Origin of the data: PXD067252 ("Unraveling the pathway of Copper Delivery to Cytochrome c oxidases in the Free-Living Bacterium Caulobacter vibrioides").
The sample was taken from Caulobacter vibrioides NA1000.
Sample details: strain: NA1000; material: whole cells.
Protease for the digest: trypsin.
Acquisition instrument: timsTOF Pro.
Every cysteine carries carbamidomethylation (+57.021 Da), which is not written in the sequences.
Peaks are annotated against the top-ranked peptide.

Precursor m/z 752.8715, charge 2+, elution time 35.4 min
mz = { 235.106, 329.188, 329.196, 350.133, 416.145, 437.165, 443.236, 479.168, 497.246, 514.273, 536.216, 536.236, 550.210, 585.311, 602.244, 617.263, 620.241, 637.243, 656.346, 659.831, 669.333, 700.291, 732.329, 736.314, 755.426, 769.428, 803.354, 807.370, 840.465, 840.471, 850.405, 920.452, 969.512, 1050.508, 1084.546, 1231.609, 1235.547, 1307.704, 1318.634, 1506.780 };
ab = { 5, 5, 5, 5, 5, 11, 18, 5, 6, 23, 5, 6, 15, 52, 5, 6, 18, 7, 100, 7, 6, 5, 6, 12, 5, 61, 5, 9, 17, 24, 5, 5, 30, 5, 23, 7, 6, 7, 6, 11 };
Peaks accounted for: 656.346 [y7+] | 769.428 [y8+] | 585.311 [y6+] | 969.512 [y10+] | 840.471 [y9+] | 514.273 [y5+] | 1084.546 [y11+] | 443.236 [y4+] | 736.314 [b7+] | 437.165 [internal-SSFD] | 1231.609 [y12+] | 659.831 [y13++] | 536.236 [b5+] | 1318.634 [y13+] | 497.246 [y5-NH3+] | 350.133 [internal-SFD] | 920.452 [b9+] | 235.106 [internal-SF] | 329.196 [y3+]
Potential peptides:
1. VSSFDEALAAANAT[Dehydrated]R	0.85
Modifications: dehydration on T14
Formula: C64H101N19O23
Theoretical neutral mass: 1503.7318 Da
Precursor mass error: -2.2 ppm
Share of listed intensity explained: 72%
Protein's organism: Caulobacter vibrioides
Observed mass: 1503.728 Da
Order taken from the database: V1-S2, A13-R15